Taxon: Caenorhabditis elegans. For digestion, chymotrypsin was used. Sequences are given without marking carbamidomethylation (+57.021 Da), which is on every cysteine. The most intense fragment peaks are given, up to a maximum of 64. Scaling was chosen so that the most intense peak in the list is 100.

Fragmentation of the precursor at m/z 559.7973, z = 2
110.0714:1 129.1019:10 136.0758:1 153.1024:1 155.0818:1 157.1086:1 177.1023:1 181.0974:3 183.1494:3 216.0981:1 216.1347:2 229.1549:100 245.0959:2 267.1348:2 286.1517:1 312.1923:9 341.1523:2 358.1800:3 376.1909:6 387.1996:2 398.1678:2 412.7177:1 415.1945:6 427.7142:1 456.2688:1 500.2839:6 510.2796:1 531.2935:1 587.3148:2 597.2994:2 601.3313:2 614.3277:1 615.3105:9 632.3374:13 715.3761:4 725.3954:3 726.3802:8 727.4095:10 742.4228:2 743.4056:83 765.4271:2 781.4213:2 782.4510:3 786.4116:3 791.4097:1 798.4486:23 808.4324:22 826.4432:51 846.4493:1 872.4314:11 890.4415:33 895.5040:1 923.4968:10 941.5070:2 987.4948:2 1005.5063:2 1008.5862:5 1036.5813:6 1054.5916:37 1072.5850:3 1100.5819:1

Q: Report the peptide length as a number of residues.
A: Peptide length = 9 residues.

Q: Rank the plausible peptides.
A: REEISKM(+15.99)PL
Match confidence: 99%

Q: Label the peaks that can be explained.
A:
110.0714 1 ?
129.1019 10 ?
136.0758 1 ?
153.1024 1 ?
155.0818 1 ?
157.1086 1 ?
177.1023 1 ?
181.0974 3 ?
183.1494 3 ?
216.0981 1 ?
216.1347 2 internal SK
229.1549 100 y2+
245.0959 2 internal M(+15.99)P
267.1348 2 ?
286.1517 1 b2+
312.1923 9 y3-CH4SO+
341.1523 2 ?
358.1800 3 y3-H2O+
376.1909 6 y3+
387.1996 2 a3+
398.1678 2 b3-NH3+
412.7177 1 ?
415.1945 6 b3+
427.7142 1 ?
456.2688 1 ?
500.2839 6 ?
510.2796 1 ?
531.2935 1 ?
587.3148 2 a5+
597.2994 2 b5-H2O+
601.3313 2 ?
614.3277 1 ?
615.3105 9 b5+
632.3374 13 ?
715.3761 4 ?
725.3954 3 b6-H2O+
726.3802 8 b6-NH3+
727.4095 10 ?
742.4228 2 ?
743.4056 83 b6+
765.4271 2 ?
781.4213 2 ?
782.4510 3 ?
786.4116 3 ?
791.4097 1 ?
798.4486 23 ?
808.4324 22 ?
826.4432 51 b7-CH4SO+
846.4493 1 ?
872.4314 11 b7-H2O+
890.4415 33 b7+
895.5040 1 ?
923.4968 10 b8-CH4SO+
941.5070 2 ?
987.4948 2 b8+
1005.5063 2 ?
1008.5862 5 ?
1036.5813 6 ?
1054.5916 37 ?
1072.5850 3 ?
1100.5819 1 ?

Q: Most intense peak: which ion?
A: The identity of the m/z 229.1549 peak is y2+: the last 2 residues (PL), charge 1+.

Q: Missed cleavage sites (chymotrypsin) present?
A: It has none.

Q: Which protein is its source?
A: rRNA biogenesis protein RRP36 (CELE_T22H9.1, Q8MNX1), residues 226 to 234.

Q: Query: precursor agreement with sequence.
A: m/z (calc) = 559.7973; error = -0.1 ppm.